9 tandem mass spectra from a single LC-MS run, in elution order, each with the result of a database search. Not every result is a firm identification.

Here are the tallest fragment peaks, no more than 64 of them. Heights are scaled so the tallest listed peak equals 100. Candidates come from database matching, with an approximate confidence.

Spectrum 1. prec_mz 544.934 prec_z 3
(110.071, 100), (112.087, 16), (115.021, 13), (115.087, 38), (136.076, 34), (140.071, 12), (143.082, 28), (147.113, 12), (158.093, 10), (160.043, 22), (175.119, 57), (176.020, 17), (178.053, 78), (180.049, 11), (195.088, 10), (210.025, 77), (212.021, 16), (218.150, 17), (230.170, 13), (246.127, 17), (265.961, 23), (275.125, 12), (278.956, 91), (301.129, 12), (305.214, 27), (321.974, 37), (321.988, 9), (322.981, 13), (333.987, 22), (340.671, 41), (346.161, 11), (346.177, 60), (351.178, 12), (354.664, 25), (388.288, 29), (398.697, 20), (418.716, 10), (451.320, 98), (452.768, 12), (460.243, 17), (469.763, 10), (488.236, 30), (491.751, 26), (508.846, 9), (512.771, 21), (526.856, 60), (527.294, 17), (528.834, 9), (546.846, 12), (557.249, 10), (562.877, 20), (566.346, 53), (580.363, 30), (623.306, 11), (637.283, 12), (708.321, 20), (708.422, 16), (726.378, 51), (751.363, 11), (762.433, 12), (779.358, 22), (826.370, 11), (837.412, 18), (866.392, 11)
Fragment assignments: imm(H) = 110.071; a2+ = 115.087; imm(Y) = 136.076; b2+ = 143.082; intact tag = 305.214; AHH internal = 346.161; b4+ = 351.178; b7++ = 354.664; y4-H2O++ = 418.716; y1+ = 451.320; a5+ = 460.243; b5+ = 488.236; y6++ = 491.751; y2+ = 566.346; b7+ = 708.321; y3+ = 726.378; a8+ = 751.363; b8+ = 779.358; y4-NH3+ = 837.412
Leading candidate: AAAHHYGAQC[Carbamidomethyl]DK[TMTpro]
ID confidence: secure, 99%
Also possible: none found

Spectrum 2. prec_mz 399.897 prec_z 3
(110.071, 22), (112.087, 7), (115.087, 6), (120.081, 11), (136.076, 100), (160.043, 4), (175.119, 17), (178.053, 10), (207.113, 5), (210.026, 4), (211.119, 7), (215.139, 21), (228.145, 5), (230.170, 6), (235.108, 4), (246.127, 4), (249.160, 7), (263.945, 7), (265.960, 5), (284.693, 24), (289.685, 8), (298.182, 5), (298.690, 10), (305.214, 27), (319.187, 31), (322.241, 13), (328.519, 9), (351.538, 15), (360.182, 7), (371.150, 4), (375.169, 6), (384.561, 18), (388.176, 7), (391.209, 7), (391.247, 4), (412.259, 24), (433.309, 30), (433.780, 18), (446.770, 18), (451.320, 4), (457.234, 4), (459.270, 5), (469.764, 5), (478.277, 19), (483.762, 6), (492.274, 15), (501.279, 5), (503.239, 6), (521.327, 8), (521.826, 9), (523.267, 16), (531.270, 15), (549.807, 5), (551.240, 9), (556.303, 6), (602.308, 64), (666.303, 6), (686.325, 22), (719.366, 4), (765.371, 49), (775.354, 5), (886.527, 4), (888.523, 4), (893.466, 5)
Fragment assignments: imm(R-NH3) = 112.087; imm(Y) = 136.076; YA-CO internal = 207.113; y2+ = 215.139; AR internal = 228.145; YA internal = 235.108; b2-H2O++ = 289.685; b2++ = 298.690; intact tag = 305.214; y3+ = 375.169; ARC[Carbamidomethyl] internal = 388.176; YAR internal = 391.209; b4++ = 412.259; b1+ = 433.309; b5-NH3++ = 483.762; b5++ = 492.274; y4+ = 531.270; YARC[Carbamidomethyl] internal = 551.240; y5+ = 602.308; y6+ = 765.371
Leading candidate: [TMTpro]-KYARC[Carbamidomethyl]PV
ID confidence: favoured, 70%
Also possible: K[TMTpro]YARC[Carbamidomethyl]PV (outside chance, 10%)
The peaks do not settle the modification site.

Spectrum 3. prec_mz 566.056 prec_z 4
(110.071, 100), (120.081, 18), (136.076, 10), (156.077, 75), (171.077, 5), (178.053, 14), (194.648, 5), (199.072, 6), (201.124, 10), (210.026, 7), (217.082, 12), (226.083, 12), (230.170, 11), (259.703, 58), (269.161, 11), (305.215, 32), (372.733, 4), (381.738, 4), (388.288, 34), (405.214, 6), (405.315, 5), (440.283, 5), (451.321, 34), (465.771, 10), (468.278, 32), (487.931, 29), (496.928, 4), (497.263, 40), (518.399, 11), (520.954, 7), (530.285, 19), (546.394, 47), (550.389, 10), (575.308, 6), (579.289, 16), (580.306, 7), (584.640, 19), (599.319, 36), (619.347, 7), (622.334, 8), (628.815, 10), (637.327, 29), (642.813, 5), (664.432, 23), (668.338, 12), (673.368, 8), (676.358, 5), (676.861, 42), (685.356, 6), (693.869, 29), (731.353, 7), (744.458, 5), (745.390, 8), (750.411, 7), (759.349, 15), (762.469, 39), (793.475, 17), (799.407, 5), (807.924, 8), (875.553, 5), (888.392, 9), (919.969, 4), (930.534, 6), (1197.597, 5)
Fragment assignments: imm(H) = 110.071; imm(Y) = 136.076; y1+ = 156.077; y2+ = 269.161; intact tag = 305.215; YLQ internal = 405.214; b8+++ = 497.263; b9+++ = 530.285; b3+ = 579.289; b10+++ = 584.640; b6++ = 619.347; b11+++ = 622.334; y5+ = 673.368; b7++ = 676.861; b8++ = 745.390
Leading candidate: [TMTpro]-GC[Carbamidomethyl]GPEK[TMTpro]DHVYLQLH
ID confidence: secure, 99%
Also possible: none found

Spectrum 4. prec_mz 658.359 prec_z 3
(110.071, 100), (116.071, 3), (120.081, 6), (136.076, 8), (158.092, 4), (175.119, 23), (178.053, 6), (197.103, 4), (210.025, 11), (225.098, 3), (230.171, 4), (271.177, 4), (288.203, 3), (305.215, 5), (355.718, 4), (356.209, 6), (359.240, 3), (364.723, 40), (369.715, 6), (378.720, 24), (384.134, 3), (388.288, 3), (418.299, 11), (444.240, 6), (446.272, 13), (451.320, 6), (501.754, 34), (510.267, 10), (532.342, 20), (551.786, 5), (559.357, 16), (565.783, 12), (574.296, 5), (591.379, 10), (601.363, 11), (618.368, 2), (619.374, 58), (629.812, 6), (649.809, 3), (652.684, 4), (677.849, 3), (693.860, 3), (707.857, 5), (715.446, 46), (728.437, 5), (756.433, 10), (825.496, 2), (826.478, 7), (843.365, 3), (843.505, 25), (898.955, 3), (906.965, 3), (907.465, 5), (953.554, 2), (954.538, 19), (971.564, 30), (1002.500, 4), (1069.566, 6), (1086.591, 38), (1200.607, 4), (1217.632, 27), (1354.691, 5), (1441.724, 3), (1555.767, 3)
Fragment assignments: imm(H) = 110.071; y1-NH3+ = 158.092; y1+ = 175.119; SH-CO internal = 197.103; SH internal = 225.098; y2-NH3+ = 271.177; y2+ = 288.203; intact tag = 305.215; y3+ = 359.240; b4-H2O++ = 369.715; b4++ = 378.720; HMD internal = 384.134; b1+ = 418.299; b5++ = 444.240; y4+ = 446.272; b6++ = 501.754; b2+ = 532.342; y5+ = 559.357; b7++ = 565.783; a3+ = 591.379; b3-H2O+ = 601.363; b3+ = 619.374; b8++ = 629.812; b9-NH3++ = 649.809; precursor-NH3+++ = 652.684; y12++ = 677.849; b10++ = 707.857; y7+ = 715.446; a4+ = 728.437; b4+ = 756.433; y8-H2O+ = 825.496; y8-NH3+ = 826.478; y8+ = 843.505; y9-H2O+ = 953.554; y9-NH3+ = 954.538; y9+ = 971.564; b6+ = 1002.500; y10-NH3+ = 1069.566; y10+ = 1086.591; y11-NH3+ = 1200.607; y11+ = 1217.632; y12+ = 1354.691; y13+ = 1441.724; y14+ = 1555.767
Leading candidate: [TMTpro]-LNSHMDQQGVISAIR
ID confidence: secure, 99%
Also possible: none found

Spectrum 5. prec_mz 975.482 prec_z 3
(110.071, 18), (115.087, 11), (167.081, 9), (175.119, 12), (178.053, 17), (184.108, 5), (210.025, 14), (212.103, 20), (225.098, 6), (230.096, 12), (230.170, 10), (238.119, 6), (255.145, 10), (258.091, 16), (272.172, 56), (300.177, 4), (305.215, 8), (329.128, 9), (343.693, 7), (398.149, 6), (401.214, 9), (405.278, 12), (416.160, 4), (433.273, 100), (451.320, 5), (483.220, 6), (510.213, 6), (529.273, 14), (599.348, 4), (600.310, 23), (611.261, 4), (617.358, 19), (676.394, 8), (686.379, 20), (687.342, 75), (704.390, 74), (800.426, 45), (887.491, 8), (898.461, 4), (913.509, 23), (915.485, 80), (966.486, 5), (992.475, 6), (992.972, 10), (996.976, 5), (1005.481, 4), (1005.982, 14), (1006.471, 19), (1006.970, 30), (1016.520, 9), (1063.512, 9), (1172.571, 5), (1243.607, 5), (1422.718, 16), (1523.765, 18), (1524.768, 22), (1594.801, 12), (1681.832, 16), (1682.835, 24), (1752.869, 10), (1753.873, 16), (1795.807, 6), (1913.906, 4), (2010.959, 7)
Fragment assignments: y1+ = 175.119; y2-NH3+ = 255.145; y2+ = 272.172; intact tag = 305.215; y3+ = 401.214; a2+ = 405.278; b2+ = 433.273; y8+ = 913.509; b6-H2O+ = 992.475; b15++ = 1006.471; b15++ 13C = 1006.970
Leading candidate: [TMTpro]-GAC[Carbamidomethyl]TRC[Carbamidomethyl]GDN[Deamidated]VQYAPRQLGLTEPR
ID confidence: outside chance, 20%
Also possible: [TMTpro]-GAC[Carbamidomethyl]TRC[Carbamidomethyl]GDNVQ[Deamidated]YAPRQLGLTEPR (outside chance, 20%); [TMTpro]-GAC[Carbamidomethyl]TRC[Carbamidomethyl]GDNVQYAPRQLGLTEPR isolated at M+1 (outside chance, 15%)
The extra dalton could be deamidation or an isotope peak.

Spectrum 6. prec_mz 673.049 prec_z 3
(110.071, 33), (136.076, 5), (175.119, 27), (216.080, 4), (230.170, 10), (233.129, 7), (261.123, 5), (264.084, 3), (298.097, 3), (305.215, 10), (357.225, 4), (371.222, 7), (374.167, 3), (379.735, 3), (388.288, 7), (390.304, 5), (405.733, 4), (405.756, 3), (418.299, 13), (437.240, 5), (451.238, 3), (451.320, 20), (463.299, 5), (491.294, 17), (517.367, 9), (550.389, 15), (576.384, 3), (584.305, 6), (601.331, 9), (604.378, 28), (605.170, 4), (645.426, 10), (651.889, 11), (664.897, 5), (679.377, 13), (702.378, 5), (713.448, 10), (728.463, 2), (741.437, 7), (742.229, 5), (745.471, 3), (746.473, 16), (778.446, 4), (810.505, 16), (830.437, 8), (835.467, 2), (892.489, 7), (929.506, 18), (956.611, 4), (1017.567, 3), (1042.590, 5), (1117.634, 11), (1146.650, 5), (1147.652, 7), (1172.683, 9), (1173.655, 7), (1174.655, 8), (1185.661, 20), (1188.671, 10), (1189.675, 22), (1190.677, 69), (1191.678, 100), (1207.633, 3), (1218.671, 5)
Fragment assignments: imm(Y) = 136.076; intact tag = 305.215; y4++ = 405.756; y1+ = 451.320; y2+ = 550.389; b3+ = 679.377; y3+ = 713.448; b4+ = 778.446; y4+ = 810.505; b5+ = 835.467; b6+ = 892.489; b9+ = 1207.633
Leading candidate: K[TMTpro]MDVGGLSDPYVK[TMTpro]
ID confidence: favoured, 80%
Also possible: [TMTpro]-KMDVGGLSDPYVK[TMTpro] (outside chance, 5%)
The peaks do not settle the modification site.

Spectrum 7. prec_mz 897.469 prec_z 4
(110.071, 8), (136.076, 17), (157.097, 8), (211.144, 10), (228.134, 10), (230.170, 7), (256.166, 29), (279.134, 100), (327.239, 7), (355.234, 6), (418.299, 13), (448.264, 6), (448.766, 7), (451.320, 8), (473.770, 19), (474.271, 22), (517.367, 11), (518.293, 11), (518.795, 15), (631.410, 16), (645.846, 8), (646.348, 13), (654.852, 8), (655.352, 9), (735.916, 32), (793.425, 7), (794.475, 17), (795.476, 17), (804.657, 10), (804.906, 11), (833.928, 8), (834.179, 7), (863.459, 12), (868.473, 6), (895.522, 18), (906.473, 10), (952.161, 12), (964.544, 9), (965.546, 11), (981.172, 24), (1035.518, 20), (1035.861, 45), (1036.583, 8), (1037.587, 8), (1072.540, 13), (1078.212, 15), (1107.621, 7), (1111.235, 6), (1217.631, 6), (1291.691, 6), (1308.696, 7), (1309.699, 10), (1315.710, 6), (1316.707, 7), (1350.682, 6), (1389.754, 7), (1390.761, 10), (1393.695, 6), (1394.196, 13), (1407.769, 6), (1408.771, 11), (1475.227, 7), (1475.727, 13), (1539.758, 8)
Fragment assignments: imm(H) = 110.071; imm(Y) = 136.076; b2+ = 157.097; b3+ = 256.166; a4+ = 327.239; b4+ = 355.234; y1+ = 451.320; y10++ = 735.916; y11++ = 793.425; y20+++ = 863.459; y21+++ = 906.473; y22+++ = 952.161; y23+++ = 981.172; y24+++ = 1035.518; y24+++ 13C = 1035.861; y25+++ = 1078.212; y26+++ = 1111.235; y21-NH3++ = 1350.682
Leading candidate: VGVVQYSHEGTFEAIRLDDERVNSLSSFK[TMTpro]
ID confidence: probable, 90%
Also possible: none found

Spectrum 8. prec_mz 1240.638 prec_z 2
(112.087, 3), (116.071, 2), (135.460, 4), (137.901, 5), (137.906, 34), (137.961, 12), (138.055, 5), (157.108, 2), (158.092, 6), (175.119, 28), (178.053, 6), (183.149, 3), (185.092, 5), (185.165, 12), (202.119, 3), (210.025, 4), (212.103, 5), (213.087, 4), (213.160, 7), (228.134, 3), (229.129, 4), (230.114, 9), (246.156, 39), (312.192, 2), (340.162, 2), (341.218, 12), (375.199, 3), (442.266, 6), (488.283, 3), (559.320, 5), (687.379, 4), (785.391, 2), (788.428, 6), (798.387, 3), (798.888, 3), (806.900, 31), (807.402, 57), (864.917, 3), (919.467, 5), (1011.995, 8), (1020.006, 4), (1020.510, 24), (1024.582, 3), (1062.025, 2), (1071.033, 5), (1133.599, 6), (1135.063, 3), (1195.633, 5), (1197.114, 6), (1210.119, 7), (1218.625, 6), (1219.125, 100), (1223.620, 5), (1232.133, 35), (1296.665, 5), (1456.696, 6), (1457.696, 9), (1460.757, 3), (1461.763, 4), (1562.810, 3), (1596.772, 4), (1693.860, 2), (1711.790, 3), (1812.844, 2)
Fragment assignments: imm(R-NH3) = 112.087; y1-H2O+ = 157.108; y1-NH3+ = 158.092; y1+ = 175.119; a2+ = 185.165; QT-CO internal = 202.119; QT-H2O internal = 212.103; b2+ = 213.160; VQ internal = 228.134; y2-NH3+ = 229.129; QT internal = 230.114; y2+ = 246.156; TPL internal = 312.192; b3+ = 341.218; y3+ = 375.199; b4+ = 442.266; y4+ = 488.283; y5+ = 559.320; y6+ = 687.379; y7+ = 788.428; y13-NH3++ = 798.387; y13-NH3++ 13C = 798.888; y13++ = 806.900; y13++ 13C = 807.402; y8+ = 919.467; y17++ = 1020.006; y9+ = 1020.510; b9+ = 1024.582; y18-NH3++ = 1062.025; y10+ = 1133.599; precursor-NH3++ = 1232.133; y11+ = 1296.665; y12+ = 1456.696; y12+ 13C = 1457.696; b12+ = 1460.757; b12+ 13C = 1461.763
Leading candidate: LVQTPLTDRC[Carbamidomethyl]YLTMTQALEAR
ID confidence: secure, 99%
Also possible: none found

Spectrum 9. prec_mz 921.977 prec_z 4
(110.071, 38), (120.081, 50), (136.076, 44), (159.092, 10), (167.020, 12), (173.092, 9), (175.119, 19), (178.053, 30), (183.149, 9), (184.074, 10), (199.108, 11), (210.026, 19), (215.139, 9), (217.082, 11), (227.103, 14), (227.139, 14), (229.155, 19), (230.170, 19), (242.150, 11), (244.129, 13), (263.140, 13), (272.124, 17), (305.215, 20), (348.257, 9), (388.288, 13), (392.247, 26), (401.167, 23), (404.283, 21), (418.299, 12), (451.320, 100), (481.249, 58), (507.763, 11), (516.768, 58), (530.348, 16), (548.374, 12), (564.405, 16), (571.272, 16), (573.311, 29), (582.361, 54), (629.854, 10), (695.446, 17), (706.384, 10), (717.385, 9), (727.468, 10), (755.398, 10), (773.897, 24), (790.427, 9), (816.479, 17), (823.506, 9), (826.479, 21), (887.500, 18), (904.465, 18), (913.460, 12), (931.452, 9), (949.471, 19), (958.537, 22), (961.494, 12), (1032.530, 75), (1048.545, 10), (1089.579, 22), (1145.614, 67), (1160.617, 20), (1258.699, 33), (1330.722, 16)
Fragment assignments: imm(F) = 120.081; imm(Y) = 136.076; b2+ = 217.082; LGA internal = 242.150; intact tag = 305.215; y1+ = 451.320; y2+ = 582.361; y3+ = 695.446; y10++ = 717.385; y4+ = 823.506
Leading candidate: SEEALALPRDFLLGAYQTEFPEGPTEQLMK[TMTpro]
ID confidence: uncertain, 60%
Also possible: none found

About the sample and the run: Species listed for the study: Acyrthosiphon pisum and Mus musculus. The study introduces SDC-ACE, an enrichment method for S-palmitoylated peptides based on their co-precipitation with sodium deoxycholate under acidic conditions. It is applied to mouse brain, to six mouse tissues compared by TMTpro labelling, and to brains of diabetic db/db mice versus wild type. Sample details: material: tissue membrane protein fraction (pooled TMT mix of six tissues); tmt channels: kidney, heart, brain, liver, brown adipose tissue, white adipose tissue (2 replicates each), tissue mixture; extract: SDC-ACE enriched de-palmitoylated peptides; method: TMTpro labelling, high pH RP fractionation, Orbitrap Exploris 480, HCD; fraction: high pH fraction 05. The protease here was trypsin. Fragmentation by HCD.